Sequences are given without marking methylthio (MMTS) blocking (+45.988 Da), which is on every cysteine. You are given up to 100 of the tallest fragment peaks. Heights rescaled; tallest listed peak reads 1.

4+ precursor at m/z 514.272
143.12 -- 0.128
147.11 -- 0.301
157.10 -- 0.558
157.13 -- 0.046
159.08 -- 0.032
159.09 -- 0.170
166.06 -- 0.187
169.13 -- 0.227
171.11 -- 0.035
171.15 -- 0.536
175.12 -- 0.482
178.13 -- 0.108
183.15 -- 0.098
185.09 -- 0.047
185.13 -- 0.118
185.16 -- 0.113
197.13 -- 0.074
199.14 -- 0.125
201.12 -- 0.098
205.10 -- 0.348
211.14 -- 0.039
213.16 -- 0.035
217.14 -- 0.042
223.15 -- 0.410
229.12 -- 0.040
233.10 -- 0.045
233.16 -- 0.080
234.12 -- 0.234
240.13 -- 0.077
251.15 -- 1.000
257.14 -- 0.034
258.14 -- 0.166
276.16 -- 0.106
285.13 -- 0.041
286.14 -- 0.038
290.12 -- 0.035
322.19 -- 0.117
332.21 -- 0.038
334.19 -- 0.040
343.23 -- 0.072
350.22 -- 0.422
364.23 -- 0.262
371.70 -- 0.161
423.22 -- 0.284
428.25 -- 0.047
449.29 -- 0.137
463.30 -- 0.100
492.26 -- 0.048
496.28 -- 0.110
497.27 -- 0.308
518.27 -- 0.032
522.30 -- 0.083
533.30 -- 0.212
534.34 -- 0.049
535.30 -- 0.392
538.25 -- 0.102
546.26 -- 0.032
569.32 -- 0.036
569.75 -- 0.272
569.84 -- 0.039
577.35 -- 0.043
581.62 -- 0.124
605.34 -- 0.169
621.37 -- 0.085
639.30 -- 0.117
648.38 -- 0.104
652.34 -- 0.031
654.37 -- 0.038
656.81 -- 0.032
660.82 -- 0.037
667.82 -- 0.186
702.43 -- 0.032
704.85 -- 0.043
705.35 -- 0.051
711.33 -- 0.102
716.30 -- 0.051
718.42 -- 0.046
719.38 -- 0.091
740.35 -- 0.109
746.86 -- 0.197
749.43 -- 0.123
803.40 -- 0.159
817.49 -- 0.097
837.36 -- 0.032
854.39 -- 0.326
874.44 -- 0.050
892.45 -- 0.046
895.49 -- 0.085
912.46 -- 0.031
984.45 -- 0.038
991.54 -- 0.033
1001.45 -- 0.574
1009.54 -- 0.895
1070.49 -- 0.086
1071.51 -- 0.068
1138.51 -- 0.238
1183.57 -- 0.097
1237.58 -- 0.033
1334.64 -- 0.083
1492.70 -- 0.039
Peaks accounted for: 1001.45 y8; 171.15 a2; 350.22 VLH internal; 854.39 y7; 147.11 y1; 423.22 y3; 569.75 y9²⁺; 364.23 LHI internal; 1138.51 y9; 746.86 y13²⁺; 667.82 y11²⁺; 258.14 y2-H2O; 803.40 y14²⁺; 449.29 b4; 199.14 b2; 581.62 y15³⁺; 639.30 y5; 740.35 y6; 276.16 y2; 538.25 y4; 711.33 y12²⁺; 463.30 VLHI internal; 817.49 b8; 1334.64 y11; 334.19 PVH internal; 1492.70 y13; 1237.58 y10; 837.36 y7-NH3; 702.43 b7-H2O; 652.34 y17³⁺
Assignment: VVLHIASPVHFNTTDFEK [almost certain, 99%]
PTMs: none
Chemical formula: C95H144N24O27
Monoisotopic mass: 2053.0633 Da
Share of listed intensity explained: 37%
From protein: Putative uncharacterized oxidoreductase YGL039W (YGL039W, P53183)
Taxon: Saccharomyces cerevisiae
Neutral mass: 2053.059 Da
Probably co-isolated: TMGIKPYTINVFR, 3+, precursor 513.95. Ions: 175.12 y1; 233.10 b2; 290.12 b3; 322.19 y2; 535.30 y4; 648.38 y5; 749.43 y6; 1009.54 y8

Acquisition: Biological source: Saccharomyces cerevisiae. Experimental condition: material: whole cell lysate, affinity pulldown eluate; medium: YPD; time: mid-exponential phase. The protease used was trypsin. Note that the instrument was Q Exactive.